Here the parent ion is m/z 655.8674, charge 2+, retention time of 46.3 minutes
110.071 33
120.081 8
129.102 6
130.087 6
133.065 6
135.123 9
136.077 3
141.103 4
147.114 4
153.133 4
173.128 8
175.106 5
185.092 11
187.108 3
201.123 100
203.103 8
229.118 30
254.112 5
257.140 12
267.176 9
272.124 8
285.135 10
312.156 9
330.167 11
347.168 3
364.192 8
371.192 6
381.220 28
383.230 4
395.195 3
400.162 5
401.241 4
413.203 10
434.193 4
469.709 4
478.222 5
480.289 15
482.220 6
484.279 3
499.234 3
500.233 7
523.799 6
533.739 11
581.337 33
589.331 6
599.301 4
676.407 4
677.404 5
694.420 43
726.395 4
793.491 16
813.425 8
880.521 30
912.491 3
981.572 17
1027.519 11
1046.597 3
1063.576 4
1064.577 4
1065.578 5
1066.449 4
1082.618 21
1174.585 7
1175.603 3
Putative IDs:
- DITTSVLTVNNK(+6.02) - very high
PTMs: a heavy SILAC label on K12; Chemical formula: C49[13C]6H97N15O21; Protein match: Glycine N-methyltransferase (Gnmt, Q9QXF8); Species: Mus musculus; Observed mass: 1309.720 Da
Fragment annotation:
110.071 33 unknown
120.081 8 unknown
129.102 6 unknown
130.087 6 unknown
133.065 6 unknown
135.123 9 y1-H2O+
136.077 3 unknown
141.103 4 unknown
147.114 4 unknown
153.133 4 y1+
173.128 8 unknown
175.106 5 unknown
185.092 11 int TT-H2O
187.108 3 int SV
201.123 100 a2+
203.103 8 int TT
229.118 30 b2+
254.112 5 unknown
257.140 12 unknown
267.176 9 y2+
272.124 8 unknown
285.135 10 unknown
312.156 9 b3-H2O+
330.167 11 b3+
347.168 3 unknown
364.192 8 y3-NH3+
371.192 6 unknown
381.220 28 y3+
383.230 4 unknown
395.195 3 unknown
400.162 5 unknown
401.241 4 int TSVL
413.203 10 b4-H2O+
434.193 4 unknown
469.709 4 unknown
478.222 5 unknown
480.289 15 y4+
482.220 6 unknown
484.279 3 unknown
499.234 3 unknown
500.233 7 b5-H2O+
523.799 6 unknown
533.739 11 unknown
581.337 33 y5+
589.331 6 unknown
599.301 4 b6-H2O+
676.407 4 y6-H2O+
677.404 5 unknown
694.420 43 y6+
726.395 4 unknown
793.491 16 y7+
813.425 8 unknown
880.521 30 y8+
912.491 3 unknown
981.572 17 y9+
1027.519 11 unknown
1046.597 3 unknown
1063.576 4 unknown
1064.577 4 unknown
1065.578 5 unknown
1066.449 4 unknown
1082.618 21 y10+
1174.585 7 unknown
1175.603 3 unknown

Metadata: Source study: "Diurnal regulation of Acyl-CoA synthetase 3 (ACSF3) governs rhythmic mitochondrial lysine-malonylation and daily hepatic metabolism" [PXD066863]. Sample organism: Mus musculus. The study asks how the mitochondrial enzyme ACSF3 drives daily rhythms of protein lysine malonylation and hepatic metabolism. Livers from control shRNA and Acsf3 knockdown mice were collected around the clock, spiked with a common heavy SILAC liver reference, and malonylated peptides were enriched and quantified. Sample details: material: liver; genotype: Acsf3 knockdown (sh-Acsf3); time: 21 hour; extract: anti-malonyl-lysine antibody enrichment; spike-in: heavy SILAC liver reference mix. The digesting enzyme was trypsin. Fragmentation by HCD; spectra measured on Orbitrap Exploris 480.